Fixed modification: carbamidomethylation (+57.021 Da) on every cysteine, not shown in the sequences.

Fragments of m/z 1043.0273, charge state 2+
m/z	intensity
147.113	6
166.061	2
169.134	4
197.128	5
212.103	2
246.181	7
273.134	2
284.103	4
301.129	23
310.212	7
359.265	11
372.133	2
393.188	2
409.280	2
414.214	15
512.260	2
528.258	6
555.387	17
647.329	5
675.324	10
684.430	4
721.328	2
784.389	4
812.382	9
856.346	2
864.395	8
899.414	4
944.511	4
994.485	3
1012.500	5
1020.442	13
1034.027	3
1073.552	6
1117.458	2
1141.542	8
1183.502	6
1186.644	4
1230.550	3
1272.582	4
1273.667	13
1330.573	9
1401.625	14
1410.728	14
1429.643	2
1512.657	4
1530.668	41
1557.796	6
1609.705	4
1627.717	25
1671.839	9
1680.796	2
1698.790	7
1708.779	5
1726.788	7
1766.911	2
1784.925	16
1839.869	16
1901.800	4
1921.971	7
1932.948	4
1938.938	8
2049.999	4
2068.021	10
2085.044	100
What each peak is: 147.113 [y1], 246.181 [y2], 359.265 [y3], 555.387 [y5], 684.430 [y6], 944.511 [y8], 1073.552 [y9], 1186.644 [y10], 1273.667 [y11], 1410.728 [y12], 1557.796 [y13], 1671.839 [y14], 1784.925 [y15], 1921.971 [y16], 301.129 [b2], 414.214 [b3], 528.258 [b4], 675.324 [b5], 812.382 [b6], 899.414 [b7], 1012.500 [b8], 1141.542 [b9], 1272.582 [b10], 1401.625 [b11], 1530.668 [b12], 1627.717 [b13], 1726.788 [b14], 1839.869 [b15], 1938.938 [b16], 1766.911 [y15-H2O], 994.485 [b8-H2O], 1512.657 [b12-H2O], 1609.705 [b13-H2O], 1708.779 [b14-H2O], 273.134 [a2], 647.329 [a5], 784.389 [a6], 1698.790 [a14], 1034.027 [prec-H2O^2], 2085.044 [prec], 169.134 [internal-PV-CO], 197.128 [internal-PV], 310.212 [internal-PVL], 409.280 [internal-PVLV], 512.260 [internal-HLNF]
Possible sequences:
1. YHLNFHSIEMEEPVLVK (prob. 0.99)
Error: -0.0 ppm
Matched intensity: 85%
Species: Nematostella vectensis
Observed mass: 2084.040 Da
Order taken from the database: none

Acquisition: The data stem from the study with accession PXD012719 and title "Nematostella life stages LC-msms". Taxonomy: Nematostella vectensis. Digest: trypsin. The spectra were recorded on Q Exactive. Fragment peaks have been charge-reduced to 1+ wherever their charge could be determined.